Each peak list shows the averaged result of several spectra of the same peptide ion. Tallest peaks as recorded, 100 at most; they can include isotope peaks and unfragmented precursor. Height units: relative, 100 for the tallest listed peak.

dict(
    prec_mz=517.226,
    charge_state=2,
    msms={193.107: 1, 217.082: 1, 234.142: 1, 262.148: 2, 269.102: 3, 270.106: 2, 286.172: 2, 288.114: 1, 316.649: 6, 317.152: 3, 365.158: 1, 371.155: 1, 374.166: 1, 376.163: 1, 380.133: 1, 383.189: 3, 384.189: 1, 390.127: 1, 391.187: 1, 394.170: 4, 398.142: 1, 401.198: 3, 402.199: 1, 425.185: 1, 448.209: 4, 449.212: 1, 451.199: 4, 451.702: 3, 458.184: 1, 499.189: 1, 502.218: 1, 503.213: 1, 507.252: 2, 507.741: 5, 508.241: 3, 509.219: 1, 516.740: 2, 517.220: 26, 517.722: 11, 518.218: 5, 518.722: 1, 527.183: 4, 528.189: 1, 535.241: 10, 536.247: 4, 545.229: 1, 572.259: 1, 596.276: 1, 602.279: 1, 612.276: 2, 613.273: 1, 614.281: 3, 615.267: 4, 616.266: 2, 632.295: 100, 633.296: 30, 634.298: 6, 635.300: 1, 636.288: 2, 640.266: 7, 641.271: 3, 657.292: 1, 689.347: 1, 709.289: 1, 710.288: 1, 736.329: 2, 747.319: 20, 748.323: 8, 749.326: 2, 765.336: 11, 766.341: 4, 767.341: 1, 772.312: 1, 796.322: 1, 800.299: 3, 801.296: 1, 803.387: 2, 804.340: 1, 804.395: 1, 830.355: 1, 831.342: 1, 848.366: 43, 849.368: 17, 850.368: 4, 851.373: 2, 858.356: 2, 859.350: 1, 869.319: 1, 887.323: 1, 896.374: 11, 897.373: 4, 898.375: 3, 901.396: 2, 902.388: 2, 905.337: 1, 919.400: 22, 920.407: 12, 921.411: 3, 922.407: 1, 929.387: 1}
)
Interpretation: HMEELC[Carbamidomethyl]SK [very strong, 99%]
Modified residues: carbamidomethylation on C6 | Explained intensity: 31% | Stretches of unproven order: none
Peaks accounted for: 234.142 = y2, 394.170 = y3, 507.252 = y4, 636.288 = y5, 765.336 = y6, 896.374 = y7, 269.102 = b2, 398.142 = b3, 527.183 = b4, 640.266 = b5, 800.299 = b6, 887.323 = b7, 376.163 = y3-H2O, 747.319 = y6-H2O, 374.166 = y6-H2O²⁺, 380.133 = b3-H2O, 869.319 = b7-H2O, 499.189 = a4, 612.276 = a5, 517.220 = precursor²⁺, 390.127 = internal-MEE, 503.213 = internal-MEEL, 517.722 = precursor²⁺+i, 518.218 = precursor²⁺+2i, 518.722 = precursor²⁺+3i, 528.189 = b4+i, 613.273 = a5+i, 641.271 = b5+i, 748.323 = y6-H2O+i, 749.326 = y6-H2O+2i, 766.341 = y6+i, 767.341 = y6+2i, 801.296 = b6+i, 897.373 = y7+i, 898.375 = y7+2i

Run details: Source species: Zea mays. Method used for fragmentation: CID.